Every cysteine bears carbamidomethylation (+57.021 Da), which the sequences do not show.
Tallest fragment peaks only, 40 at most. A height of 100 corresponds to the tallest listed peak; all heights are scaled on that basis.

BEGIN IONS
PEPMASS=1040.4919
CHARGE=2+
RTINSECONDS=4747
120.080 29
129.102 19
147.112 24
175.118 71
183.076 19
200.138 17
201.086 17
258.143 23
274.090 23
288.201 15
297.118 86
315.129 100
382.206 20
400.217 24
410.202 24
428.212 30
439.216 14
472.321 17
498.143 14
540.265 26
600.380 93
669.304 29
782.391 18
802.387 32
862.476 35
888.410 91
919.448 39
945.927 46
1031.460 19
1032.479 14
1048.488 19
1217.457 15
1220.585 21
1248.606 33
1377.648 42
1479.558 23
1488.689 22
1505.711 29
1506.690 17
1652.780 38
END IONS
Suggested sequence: EANLFQESLEHIETYEK
Posterior probability: 0.99
Elemental formula: C92H138N22O33
Intensity explained: 56%
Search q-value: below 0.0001
From protein: N-alpha-acetyltransferase 16, NatA auxiliary subunit (Naa16, Q9DBB4)
Location: 202-218
Taxon: Mus musculus
Observed mass: 2078.969 Da
Ion assignments:
120.080	immonium F
129.102	y1-H2O+
147.112	y1+
183.076	b2-H2O+
201.086	b2+
258.143	y2-H2O+
297.118	b3-H2O+
315.129	b3+
400.217	a4+
410.202	b4-H2O+
428.212	b4+
439.216	y3+
540.265	y4+
669.304	y5+
782.391	y6+
919.448	y7+
1031.460	y8-NH3+
1048.488	y8+
1248.606	y10+
1377.648	y11+
1488.689	y12-NH3+
1505.711	y12+
1652.780	y13+

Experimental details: Derived from Mus musculus. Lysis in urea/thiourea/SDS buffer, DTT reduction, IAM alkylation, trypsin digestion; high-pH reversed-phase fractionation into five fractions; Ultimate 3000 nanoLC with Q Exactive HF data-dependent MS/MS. Conditions of this sample: material: male germ cells; fraction: fraction 1. Enzyme: trypsin. Fragment spectra were generated by HCD and measured on Q Exactive HF.